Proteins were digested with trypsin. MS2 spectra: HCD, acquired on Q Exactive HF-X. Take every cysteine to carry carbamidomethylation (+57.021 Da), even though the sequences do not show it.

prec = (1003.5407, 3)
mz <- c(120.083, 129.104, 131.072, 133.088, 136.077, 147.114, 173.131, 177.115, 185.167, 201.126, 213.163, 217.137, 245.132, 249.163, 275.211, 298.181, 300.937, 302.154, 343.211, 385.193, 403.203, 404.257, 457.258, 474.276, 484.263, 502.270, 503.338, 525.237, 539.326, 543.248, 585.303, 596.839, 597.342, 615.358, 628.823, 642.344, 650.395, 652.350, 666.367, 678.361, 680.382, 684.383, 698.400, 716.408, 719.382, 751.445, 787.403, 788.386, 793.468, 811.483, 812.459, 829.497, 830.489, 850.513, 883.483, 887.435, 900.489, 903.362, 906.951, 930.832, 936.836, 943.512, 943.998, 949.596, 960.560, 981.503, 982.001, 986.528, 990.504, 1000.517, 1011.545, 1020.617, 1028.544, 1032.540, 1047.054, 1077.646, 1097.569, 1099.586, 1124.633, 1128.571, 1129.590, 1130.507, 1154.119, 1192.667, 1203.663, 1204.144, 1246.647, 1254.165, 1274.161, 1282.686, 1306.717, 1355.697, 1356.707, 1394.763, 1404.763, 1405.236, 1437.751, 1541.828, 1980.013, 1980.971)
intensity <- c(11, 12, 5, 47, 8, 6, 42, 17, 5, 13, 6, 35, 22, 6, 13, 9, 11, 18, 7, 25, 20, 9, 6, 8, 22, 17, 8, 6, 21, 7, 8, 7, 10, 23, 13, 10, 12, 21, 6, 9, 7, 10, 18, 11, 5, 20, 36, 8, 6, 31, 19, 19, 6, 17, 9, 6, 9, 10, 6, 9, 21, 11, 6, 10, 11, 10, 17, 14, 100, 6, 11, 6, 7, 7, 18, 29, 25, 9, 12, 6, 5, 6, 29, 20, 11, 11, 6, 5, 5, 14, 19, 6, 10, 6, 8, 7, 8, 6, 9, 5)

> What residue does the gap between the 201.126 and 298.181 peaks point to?
The gap is 97.055, which matches proline (P), residue mass 97.053.

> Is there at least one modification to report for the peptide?
Yes. The peptide carries the following: deamidation on N19.

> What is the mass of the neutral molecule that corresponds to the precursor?
(m/z − 1.00728) × 3 = 3007.600 Da.

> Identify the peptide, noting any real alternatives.
SLPFGTVLTLPATGSEMNN[+0.9840]GAVVTFVEKK (0.99)

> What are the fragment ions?
y1 at 147.11, y2 at 275.21, y3 at 404.26, y5 at 650.40, y6 at 751.45, y7 at 850.51, y8 at 949.60, y9 at 1020.62, y10 at 1077.65, y10^2 at 539.33, y11 at 1192.67, y11^2 at 596.84, y12 at 1306.72, y13 at 1437.75, y13^2 at 719.38, y19 at 1980.01, y19^2 at 990.50, y20^2 at 1047.05, y21^2 at 1097.57, y22^2 at 1154.12, y23^2 at 1203.66, y24^2 at 1254.17, y25^2 at 1282.69, y27^2 at 1404.76, y27^3 at 936.84, b2 at 201.13, b3 at 298.18, b5 at 502.27, y1-H2O at 129.10, y19-H2O^2 at 981.50, y19-NH3^2 at 982.00, y25-NH3^2 at 1274.16, b5-H2O at 484.26, b6-H2O at 585.30, b7-H2O at 684.38, a2 at 173.13, a5 at 474.28, PFG internal at 302.15, PFGT internal at 403.20, PATGSE internal at 543.25, PFGTVL internal at 615.36, Imm-F at 120.08, y11^2 13C at 597.34